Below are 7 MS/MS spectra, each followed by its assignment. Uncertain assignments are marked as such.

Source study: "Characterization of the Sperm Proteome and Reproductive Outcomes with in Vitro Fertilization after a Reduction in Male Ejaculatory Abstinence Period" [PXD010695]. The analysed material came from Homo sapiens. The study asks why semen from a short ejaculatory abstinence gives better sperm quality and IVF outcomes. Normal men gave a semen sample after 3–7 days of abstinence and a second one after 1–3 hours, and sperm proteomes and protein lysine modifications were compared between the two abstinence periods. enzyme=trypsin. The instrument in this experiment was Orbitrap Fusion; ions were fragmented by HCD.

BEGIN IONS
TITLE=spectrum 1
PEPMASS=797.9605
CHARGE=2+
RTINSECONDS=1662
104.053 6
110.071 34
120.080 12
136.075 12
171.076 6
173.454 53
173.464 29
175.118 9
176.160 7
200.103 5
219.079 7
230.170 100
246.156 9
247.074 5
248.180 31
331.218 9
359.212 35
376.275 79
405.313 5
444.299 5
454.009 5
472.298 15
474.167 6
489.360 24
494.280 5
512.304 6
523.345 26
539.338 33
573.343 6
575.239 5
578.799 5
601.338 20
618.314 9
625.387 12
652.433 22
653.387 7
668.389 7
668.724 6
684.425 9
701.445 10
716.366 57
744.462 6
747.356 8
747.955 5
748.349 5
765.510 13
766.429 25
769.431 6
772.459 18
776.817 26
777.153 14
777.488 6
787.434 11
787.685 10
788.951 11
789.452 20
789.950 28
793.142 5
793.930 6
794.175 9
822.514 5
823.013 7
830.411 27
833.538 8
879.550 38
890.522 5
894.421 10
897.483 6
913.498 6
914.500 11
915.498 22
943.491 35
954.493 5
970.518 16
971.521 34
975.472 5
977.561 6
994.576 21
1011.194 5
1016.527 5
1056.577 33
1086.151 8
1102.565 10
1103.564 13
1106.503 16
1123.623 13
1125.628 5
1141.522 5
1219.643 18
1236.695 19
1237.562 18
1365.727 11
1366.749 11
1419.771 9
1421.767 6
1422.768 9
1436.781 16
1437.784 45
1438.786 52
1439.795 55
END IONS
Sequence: [+229.1629]-ELEDNLLYK[+229.1629]
Est. probability: 0.99
Assigned peaks:
| m/z | ion |
|---|---|
| 136.075 | imm(Y) |
| 230.170 | intact tag |
| 331.218 | a1 |
| 359.212 | b1 |
| 376.275 | y1 |
| 444.299 | a2 |
| 472.298 | b2 |
| 539.338 | y2 |
| 573.343 | a3 |
| 601.338 | b3 |
| 716.366 | b4 |
| 765.510 | y4 |
| 788.951 | parent-H2O 2+ |
| 789.452 | parent-NH3 2+ |
| 789.950 | parent-NH3 2+ isotope |
| 830.411 | b5 |
| 879.550 | y5 |
| 915.498 | a6 |
| 943.491 | b6 |
| 977.561 | y6-NH3 |
| 994.576 | y6 |
| 1056.577 | b7 |
| 1123.623 | y7 |
| 1219.643 | b8 |
| 1236.695 | y8 |

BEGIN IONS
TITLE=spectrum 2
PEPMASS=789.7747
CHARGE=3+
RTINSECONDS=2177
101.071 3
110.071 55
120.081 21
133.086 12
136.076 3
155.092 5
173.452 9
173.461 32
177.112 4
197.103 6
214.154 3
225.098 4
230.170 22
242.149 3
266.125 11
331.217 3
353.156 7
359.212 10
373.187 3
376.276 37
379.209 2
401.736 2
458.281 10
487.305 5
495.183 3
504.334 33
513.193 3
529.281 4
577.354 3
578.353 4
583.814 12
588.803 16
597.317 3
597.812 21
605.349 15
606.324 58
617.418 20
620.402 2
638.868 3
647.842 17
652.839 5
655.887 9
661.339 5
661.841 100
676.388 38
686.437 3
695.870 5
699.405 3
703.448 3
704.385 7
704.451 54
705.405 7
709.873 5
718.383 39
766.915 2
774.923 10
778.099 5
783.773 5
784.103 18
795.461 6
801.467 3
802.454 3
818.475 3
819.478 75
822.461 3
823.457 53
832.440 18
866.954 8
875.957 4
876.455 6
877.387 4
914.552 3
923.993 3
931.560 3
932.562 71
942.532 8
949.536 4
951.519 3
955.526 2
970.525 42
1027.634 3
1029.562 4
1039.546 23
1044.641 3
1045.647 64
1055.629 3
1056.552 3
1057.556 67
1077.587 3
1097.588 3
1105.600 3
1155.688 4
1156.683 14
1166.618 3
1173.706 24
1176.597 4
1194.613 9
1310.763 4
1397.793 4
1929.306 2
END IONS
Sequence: [+229.1629]-EVFAFFSHQLLDSLQK[+229.1629]
Est. probability: 0.99
Assigned peaks:
| m/z | ion |
|---|---|
| 101.071 | imm(Q) |
| 110.071 | imm(H) |
| 120.081 | imm(F) |
| 197.103 | internal-SH-CO |
| 214.154 | internal-QL-CO |
| 225.098 | internal-SH |
| 230.170 | intact tag |
| 242.149 | internal-QL |
| 266.125 | internal-HQ |
| 331.217 | a1 |
| 353.156 | internal-SHQ |
| 359.212 | b1 |
| 376.276 | y1 |
| 379.209 | internal-HQL |
| 458.281 | b2 |
| 487.305 | y2-NH3 |
| 504.334 | y2 |
| 577.354 | a3 |
| 578.353 | y8-H2O 2+ |
| 588.803 | b8-H2O 2+ |
| 597.812 | b8 2+ |
| 605.349 | b3 |
| 617.418 | y3 |
| 652.839 | b9-H2O 2+ |
| 655.887 | y9 2+ |
| 661.841 | b9 2+ |
| 676.388 | b4 |
| 686.437 | y4-H2O |
| 699.405 | y10 2+ |
| 704.451 | y4 |
| 709.873 | b10-NH3 2+ |
| 718.383 | b10 2+ |
| 774.923 | b11 2+ |
| 783.773 | parent-H2O 3+ |
| 784.103 | parent-NH3 3+ |
| 795.461 | a5 |
| 801.467 | y5-H2O |
| 802.454 | y5-NH3 |
| 819.478 | y5 |
| 823.457 | b5 |
| 832.440 | b12 2+ |
| 866.954 | b13-H2O 2+ |
| 875.957 | b13 2+ |
| 876.455 | b13 2+ isotope |
| 914.552 | y6-H2O |
| 932.562 | y6 |
| 942.532 | a6 |
| 955.526 | y14 2+ |
| 970.525 | b6 |
| 1027.634 | y7-H2O |
| 1029.562 | a7 |
| 1039.546 | b7-H2O |
| 1045.647 | y7 |
| 1057.556 | b7 |
| 1155.688 | y8-H2O |
| 1156.683 | y8-NH3 |
| 1166.618 | a8 |
| 1173.706 | y8 |
| 1176.597 | b8-H2O |
| 1194.613 | b8 |
| 1310.763 | y9 |
| 1397.793 | y10 |

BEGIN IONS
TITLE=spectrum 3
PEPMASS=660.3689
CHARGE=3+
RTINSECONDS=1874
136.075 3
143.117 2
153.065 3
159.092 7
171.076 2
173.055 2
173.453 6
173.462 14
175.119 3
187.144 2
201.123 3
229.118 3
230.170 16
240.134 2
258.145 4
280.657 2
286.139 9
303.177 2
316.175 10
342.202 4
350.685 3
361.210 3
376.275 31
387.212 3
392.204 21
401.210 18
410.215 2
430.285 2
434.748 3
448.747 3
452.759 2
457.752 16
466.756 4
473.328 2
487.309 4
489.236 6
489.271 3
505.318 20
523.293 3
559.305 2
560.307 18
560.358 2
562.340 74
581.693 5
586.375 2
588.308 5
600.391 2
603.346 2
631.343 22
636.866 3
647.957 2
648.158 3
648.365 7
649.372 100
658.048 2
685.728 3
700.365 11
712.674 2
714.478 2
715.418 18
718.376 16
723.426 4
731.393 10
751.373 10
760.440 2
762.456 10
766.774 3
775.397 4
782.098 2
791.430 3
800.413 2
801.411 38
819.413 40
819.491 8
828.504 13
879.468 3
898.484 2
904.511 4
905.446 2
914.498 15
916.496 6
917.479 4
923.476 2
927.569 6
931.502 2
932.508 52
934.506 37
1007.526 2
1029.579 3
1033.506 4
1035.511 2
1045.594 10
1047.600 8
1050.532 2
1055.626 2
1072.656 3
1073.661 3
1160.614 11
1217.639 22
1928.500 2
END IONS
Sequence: [+229.1629]-MQAASTLIDGLSGEK[+229.1629]
Est. probability: 0.99
Assigned peaks:
| m/z | ion |
|---|---|
| 173.055 | internal-DG |
| 201.123 | internal-LS |
| 229.118 | internal-ID |
| 230.170 | intact tag |
| 240.134 | internal-GLS-H2O |
| 258.145 | internal-GLS |
| 286.139 | internal-IDG |
| 342.202 | internal-LID |
| 361.210 | b1 |
| 376.275 | y1 |
| 487.309 | y2-H2O |
| 489.271 | b2 |
| 505.318 | y2 |
| 560.307 | b3 |
| 562.340 | y3 |
| 603.346 | a4 |
| 631.343 | b4 |
| 649.372 | y4 |
| 700.365 | b5-H2O |
| 718.376 | b5 |
| 762.456 | y5 |
| 801.411 | b6-H2O |
| 904.511 | a7 |
| 914.498 | b7-H2O |
| 916.496 | y7-H2O |
| 917.479 | y7-NH3 |
| 932.508 | b7 |
| 934.506 | y7 |
| 1029.579 | y8-H2O |
| 1045.594 | b8 |
| 1160.614 | b9 |
| 1217.639 | b10 |

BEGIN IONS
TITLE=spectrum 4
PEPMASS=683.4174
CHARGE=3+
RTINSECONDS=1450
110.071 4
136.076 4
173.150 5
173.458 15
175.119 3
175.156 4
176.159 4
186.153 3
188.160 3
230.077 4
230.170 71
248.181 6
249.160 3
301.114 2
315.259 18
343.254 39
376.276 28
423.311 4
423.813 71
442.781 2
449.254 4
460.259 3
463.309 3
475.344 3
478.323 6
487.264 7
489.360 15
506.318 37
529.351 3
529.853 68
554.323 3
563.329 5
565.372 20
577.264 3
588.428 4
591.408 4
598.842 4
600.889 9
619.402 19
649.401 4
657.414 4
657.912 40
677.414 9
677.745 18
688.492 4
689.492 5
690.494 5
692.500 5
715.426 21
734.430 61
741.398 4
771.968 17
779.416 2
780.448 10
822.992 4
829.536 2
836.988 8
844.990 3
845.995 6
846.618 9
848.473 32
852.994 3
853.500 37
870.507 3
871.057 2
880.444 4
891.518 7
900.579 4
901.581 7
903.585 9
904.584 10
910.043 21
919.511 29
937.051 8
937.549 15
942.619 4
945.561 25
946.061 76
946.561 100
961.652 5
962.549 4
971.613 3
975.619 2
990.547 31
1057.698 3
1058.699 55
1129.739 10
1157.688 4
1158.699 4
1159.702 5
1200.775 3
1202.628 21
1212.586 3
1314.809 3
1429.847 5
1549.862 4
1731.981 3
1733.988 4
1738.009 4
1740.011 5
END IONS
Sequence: [+229.1629]-LYIDNAAPDK[+229.1629]LK[+229.1629]
Est. probability: 0.99
Assigned peaks:
| m/z | ion |
|---|---|
| 136.076 | imm(Y) |
| 230.077 | internal-DN |
| 230.170 | intact tag |
| 301.114 | internal-DNA |
| 315.259 | a1 |
| 343.254 | b1 |
| 376.276 | y1 |
| 423.813 | y3 2+ |
| 478.323 | a2 |
| 489.360 | y2 |
| 506.318 | b2 |
| 529.853 | y5 2+ |
| 565.372 | y6 2+ |
| 591.408 | a3 |
| 600.889 | y7 2+ |
| 619.402 | b3 |
| 649.401 | y8-NH3 2+ |
| 657.912 | y8 2+ |
| 677.414 | parent-H2O 3+ |
| 677.745 | parent-NH3 3+ |
| 715.426 | y9 2+ |
| 734.430 | b4 |
| 771.968 | y10 2+ |
| 780.448 | b10 2+ |
| 836.988 | b11 2+ |
| 844.990 | y11-NH3 2+ |
| 846.618 | y3 |
| 848.473 | b5 |
| 853.500 | y11 2+ |
| 891.518 | a6 |
| 919.511 | b6 |
| 961.652 | y4 |
| 962.549 | a7 |
| 990.547 | b7 |
| 1058.699 | y5 |
| 1129.739 | y6 |
| 1200.775 | y7 |
| 1202.628 | b9 |
| 1314.809 | y8 |
| 1429.847 | y9 |

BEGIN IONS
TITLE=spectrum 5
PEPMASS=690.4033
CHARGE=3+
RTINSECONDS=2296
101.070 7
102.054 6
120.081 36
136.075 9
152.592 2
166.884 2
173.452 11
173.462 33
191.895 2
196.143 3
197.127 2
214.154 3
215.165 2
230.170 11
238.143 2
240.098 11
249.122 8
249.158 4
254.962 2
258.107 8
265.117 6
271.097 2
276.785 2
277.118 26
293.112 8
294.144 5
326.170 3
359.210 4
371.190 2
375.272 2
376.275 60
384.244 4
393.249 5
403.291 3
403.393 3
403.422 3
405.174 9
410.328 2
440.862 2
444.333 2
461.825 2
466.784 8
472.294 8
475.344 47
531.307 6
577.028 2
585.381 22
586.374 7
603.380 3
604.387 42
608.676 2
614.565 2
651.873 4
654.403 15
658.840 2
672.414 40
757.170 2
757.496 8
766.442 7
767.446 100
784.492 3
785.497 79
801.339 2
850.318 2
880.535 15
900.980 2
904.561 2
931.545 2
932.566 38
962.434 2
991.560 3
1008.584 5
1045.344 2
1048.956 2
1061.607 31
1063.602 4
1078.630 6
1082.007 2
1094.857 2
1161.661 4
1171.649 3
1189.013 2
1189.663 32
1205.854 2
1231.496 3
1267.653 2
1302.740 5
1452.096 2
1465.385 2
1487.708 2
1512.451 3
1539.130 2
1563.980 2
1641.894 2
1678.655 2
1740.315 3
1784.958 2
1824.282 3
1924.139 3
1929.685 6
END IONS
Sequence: [+229.1629]-ELISIFEQIYEVK[+229.1629]
Est. probability: 0.99
Assigned peaks:
| m/z | ion |
|---|---|
| 101.070 | imm(Q) |
| 102.054 | imm(E) |
| 120.081 | imm(F) |
| 136.075 | imm(Y) |
| 230.170 | intact tag |
| 240.098 | internal-EQ-H2O |
| 249.122 | internal-FE-CO |
| 258.107 | internal-EQ |
| 265.117 | internal-YE-CO |
| 277.118 | internal-FE |
| 293.112 | internal-YE |
| 359.210 | b1 |
| 371.190 | internal-EQI |
| 376.275 | y1 |
| 405.174 | internal-FEQ |
| 472.294 | b2 |
| 475.344 | y2 |
| 585.381 | b3 |
| 586.374 | y3-H2O |
| 604.387 | y3 |
| 654.403 | b4-H2O |
| 672.414 | b4 |
| 757.496 | a5 |
| 767.446 | y4 |
| 785.497 | b5 |
| 880.535 | y5 |
| 932.566 | b6 |
| 991.560 | y6-NH3 |
| 1008.584 | y6 |
| 1061.607 | b7 |
| 1171.649 | b8-H2O |
| 1189.663 | b8 |
| 1302.740 | b9 |

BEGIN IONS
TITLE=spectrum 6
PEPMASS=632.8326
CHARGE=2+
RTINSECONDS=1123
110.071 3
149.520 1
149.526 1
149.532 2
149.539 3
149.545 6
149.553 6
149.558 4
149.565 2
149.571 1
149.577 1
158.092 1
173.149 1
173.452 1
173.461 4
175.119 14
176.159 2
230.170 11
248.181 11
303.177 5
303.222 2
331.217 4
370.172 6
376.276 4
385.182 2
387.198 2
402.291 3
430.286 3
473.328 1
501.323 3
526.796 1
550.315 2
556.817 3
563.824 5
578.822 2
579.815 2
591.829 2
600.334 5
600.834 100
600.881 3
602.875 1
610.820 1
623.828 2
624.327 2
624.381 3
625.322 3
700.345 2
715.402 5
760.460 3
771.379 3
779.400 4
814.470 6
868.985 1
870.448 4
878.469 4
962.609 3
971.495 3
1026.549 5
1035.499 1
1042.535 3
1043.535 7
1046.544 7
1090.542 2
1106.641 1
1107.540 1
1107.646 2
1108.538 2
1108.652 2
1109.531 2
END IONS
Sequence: [+229.1629]-TVAM[+15.9949]MVPDR
Est. probability: 0.65
Also possible: [+229.1629]-TVAMM[+15.9949]VPDR 0.35
Positional isomers that this scan does not fully resolve.
Assigned peaks (first sequence):
| m/z | ion |
|---|---|
| 158.092 | y1-NH3 |
| 175.119 | y1 |
| 230.170 | intact tag |
| 303.222 | a1 |
| 331.217 | b1 |
| 370.172 | y3-NH3 |
| 387.198 | y3 |
| 402.291 | a2 |
| 430.286 | b2 |
| 473.328 | a3 |
| 501.323 | b3 |
| 600.834 | parent-CH4SO 2+ |
| 623.828 | parent-H2O 2+ |
| 624.327 | parent-H2O 2+ isotope |
| 700.345 | y6-CH4SO |
| 715.402 | b5-CH4SO |
| 771.379 | y7-CH4SO |
| 779.400 | b5 |
| 814.470 | b6-CH4SO |
| 870.448 | y8-CH4SO |
| 878.469 | b6 |
| 1026.549 | b8-CH4SO |
| 1090.542 | b8 |

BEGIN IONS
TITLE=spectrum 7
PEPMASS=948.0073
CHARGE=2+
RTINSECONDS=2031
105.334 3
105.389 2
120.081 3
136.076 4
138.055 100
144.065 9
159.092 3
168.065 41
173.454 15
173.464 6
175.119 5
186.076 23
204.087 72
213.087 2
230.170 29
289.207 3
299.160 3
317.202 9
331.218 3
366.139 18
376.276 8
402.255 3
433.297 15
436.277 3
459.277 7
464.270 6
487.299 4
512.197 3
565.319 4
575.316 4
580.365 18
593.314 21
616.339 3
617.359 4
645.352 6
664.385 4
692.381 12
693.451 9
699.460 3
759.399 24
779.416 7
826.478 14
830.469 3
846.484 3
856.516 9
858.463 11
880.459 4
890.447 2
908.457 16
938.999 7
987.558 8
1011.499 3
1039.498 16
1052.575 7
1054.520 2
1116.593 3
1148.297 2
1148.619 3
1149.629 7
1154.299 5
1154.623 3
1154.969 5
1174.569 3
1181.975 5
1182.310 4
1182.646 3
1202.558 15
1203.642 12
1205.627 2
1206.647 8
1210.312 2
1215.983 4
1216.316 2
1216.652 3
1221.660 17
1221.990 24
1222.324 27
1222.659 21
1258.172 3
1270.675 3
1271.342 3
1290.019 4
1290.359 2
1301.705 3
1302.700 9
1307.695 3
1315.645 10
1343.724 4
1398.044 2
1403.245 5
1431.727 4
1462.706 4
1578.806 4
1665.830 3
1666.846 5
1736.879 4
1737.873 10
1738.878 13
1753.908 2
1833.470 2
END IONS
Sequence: [+229.1629]-SFEVSEMYIFGK[+229.1629]
Est. probability: 0.99
Assigned peaks:
| m/z | ion |
|---|---|
| 120.081 | imm(F) |
| 136.076 | imm(Y) |
| 230.170 | intact tag |
| 289.207 | a1 |
| 317.202 | b1 |
| 376.276 | y1 |
| 433.297 | y2 |
| 436.277 | a2 |
| 464.270 | b2 |
| 565.319 | a3 |
| 580.365 | y3 |
| 593.314 | b3 |
| 664.385 | a4 |
| 692.381 | b4 |
| 693.451 | y4 |
| 779.416 | b5 |
| 856.516 | y5 |
| 880.459 | a6 |
| 890.447 | b6-H2O |
| 908.457 | b6 |
| 938.999 | parent-H2O 2+ |
| 987.558 | y6 |
| 1011.499 | a7 |
| 1039.498 | b7 |
| 1116.593 | y7 |
| 1174.569 | a8 |
| 1202.558 | b8 |
| 1302.700 | y9 |
| 1315.645 | b9 |
| 1431.727 | y10 |
| 1462.706 | b10 |
| 1578.806 | y11 |